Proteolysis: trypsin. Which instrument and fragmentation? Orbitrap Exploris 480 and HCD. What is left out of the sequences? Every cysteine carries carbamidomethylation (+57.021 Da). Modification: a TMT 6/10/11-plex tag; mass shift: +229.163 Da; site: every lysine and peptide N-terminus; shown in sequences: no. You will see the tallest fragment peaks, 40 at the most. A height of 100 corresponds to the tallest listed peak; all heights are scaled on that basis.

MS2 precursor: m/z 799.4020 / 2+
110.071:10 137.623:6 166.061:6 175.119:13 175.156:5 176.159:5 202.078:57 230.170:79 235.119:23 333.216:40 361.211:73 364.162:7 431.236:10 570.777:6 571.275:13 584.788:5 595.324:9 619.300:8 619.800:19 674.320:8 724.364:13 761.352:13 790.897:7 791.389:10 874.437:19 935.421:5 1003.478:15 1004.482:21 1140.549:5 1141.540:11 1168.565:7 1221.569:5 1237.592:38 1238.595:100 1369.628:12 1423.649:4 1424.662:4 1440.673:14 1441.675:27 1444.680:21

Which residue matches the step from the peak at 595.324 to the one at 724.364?
That is a gap of 129.040, so it matches glutamate (E) (residue mass 129.043).

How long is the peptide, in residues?
12 residues in total.

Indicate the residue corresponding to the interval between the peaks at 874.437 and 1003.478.
Gap: 129.041 | Match: glutamate (E) | Residue mass: 129.043

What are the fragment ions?
175.119: y1, 431.236: y3, 674.320: y6, 761.352: y7, 874.437: y8, 1003.478: y9, 1140.549: y10, 570.777: y10(2+), 1237.592: y11, 619.300: y11(2+), 361.211: b1, 595.324: b3, 724.364: b4, 333.216: a1, 364.162: int(PHE), 110.071: Imm-H, 230.170: intact tag

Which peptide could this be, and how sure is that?
MPHELSGGEQQR [0.99]

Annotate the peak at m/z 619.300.
The peak at m/z 619.300 comes from y11(2+), that is, the last 11 residues (PHELSGGEQQR), charge 2+.